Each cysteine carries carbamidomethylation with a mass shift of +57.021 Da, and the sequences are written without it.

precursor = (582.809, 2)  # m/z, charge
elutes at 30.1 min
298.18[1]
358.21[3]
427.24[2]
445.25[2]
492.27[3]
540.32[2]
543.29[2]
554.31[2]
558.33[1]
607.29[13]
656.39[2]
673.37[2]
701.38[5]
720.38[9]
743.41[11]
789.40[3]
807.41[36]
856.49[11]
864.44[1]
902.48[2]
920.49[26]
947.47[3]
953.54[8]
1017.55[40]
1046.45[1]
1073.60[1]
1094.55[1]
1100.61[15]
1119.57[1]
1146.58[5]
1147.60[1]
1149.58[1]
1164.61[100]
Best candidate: FPLSIDAVM(ox)R (firm, 99%)
Modified residues: oxidation on M9
Formula: C52H85N13O15S
Monoisotopic mass: 1163.6009 Da
Explained intensity: 87%
Protein: Uncharacterized protein (AM588_10001243, W2KKM9)
Location: 195-204
Species: Phytophthora nicotianae
Measured neutral mass: 1163.603 Da
Labelled peaks:
298.18[1] [?]
358.21[3] [b3]
427.24[2] [b4-H2O]
445.25[2] [b4]
492.27[3] [y4]
540.32[2] [b5-H2O]
543.29[2] [y5-CH4SO]
554.31[2] [?]
558.33[1] [b5]
607.29[13] [y5]
656.39[2] [?]
673.37[2] [b6]
701.38[5] [?]
720.38[9] [y6]
743.41[11] [y7-CH4SO]
789.40[3] [y7-H2O]
807.41[36] [y7]
856.49[11] [y8-CH4SO]
864.44[1] [?]
902.48[2] [y8-H2O]
920.49[26] [y8]
947.47[3] [?]
953.54[8] [y9-CH4SO]
1017.55[40] [y9]
1046.45[1] [?]
1073.60[1] [?]
1094.55[1] [?]
1100.61[15] [?]
1119.57[1] [?]
1146.58[5] [?]
1147.60[1] [?]
1149.58[1] [?]
1164.61[100] [precursor]

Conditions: The sample was prepared from Phytophthora nicotianae. Flagella and cell bodies separated, membrane proteins enriched (Mem-PER kit), SDS-PAGE gel bands trypsin-digested, C18 desalted; nanoElute C18 Aurora column, timsTOF Pro, positive DDA-PASEF, PEAKS label-free quantification. Sample details: material: zoospore flagella membrane fraction; time: zoospore stage; medium: V8 liquid medium, then 2% water agar for 7 days, zoospores released in water; extract: membrane-enriched (Mem-PER), SDS-PAGE gel band in-gel tryptic digest. Peptides were generated by digestion with trypsin. The experiment used timsTOF Pro as its mass spectrometer.